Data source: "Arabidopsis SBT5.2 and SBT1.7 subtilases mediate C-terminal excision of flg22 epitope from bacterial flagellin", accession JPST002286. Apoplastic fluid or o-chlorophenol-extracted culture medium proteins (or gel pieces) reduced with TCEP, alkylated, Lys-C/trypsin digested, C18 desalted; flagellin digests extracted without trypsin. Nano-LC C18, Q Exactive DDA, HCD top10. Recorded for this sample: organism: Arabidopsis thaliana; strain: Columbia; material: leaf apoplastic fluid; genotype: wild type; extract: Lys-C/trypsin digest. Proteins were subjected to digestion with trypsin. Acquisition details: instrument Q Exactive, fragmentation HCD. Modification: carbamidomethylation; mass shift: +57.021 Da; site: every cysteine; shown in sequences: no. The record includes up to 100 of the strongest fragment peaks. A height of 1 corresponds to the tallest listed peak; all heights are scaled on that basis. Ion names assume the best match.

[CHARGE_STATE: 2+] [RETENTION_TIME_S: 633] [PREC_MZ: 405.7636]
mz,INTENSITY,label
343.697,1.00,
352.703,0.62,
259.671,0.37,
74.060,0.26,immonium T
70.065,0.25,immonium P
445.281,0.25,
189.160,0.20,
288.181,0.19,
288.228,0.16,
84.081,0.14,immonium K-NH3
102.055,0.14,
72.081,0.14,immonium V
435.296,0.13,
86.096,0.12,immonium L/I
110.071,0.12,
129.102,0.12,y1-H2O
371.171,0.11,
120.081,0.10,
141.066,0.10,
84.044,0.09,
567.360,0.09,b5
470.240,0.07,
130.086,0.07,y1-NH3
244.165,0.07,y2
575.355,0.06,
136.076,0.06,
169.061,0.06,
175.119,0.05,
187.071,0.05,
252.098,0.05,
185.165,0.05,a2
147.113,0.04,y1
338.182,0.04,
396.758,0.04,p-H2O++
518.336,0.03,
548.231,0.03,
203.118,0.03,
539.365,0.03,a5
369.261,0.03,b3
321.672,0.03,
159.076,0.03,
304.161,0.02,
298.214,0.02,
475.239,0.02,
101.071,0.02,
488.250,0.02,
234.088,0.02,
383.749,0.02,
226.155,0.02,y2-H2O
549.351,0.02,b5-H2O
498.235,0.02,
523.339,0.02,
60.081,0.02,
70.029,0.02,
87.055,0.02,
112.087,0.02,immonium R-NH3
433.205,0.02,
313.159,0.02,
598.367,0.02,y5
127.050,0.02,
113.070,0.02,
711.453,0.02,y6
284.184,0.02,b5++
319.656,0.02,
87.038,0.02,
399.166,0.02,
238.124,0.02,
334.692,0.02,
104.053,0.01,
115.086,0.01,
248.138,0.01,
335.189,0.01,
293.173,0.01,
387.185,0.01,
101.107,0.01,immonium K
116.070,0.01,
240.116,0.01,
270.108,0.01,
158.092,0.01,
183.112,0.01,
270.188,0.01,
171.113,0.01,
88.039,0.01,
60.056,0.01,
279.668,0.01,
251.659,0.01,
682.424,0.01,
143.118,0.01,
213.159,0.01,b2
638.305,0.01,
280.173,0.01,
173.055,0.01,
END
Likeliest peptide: VIRPTPK
Match confidence: highly likely, 90%
Modified residues: none
Monoisotopic mass: 809.5123 Da
Mass error: +0.4 ppm
Intensity explained: 25%
Residues the ladder does not order: P4-T5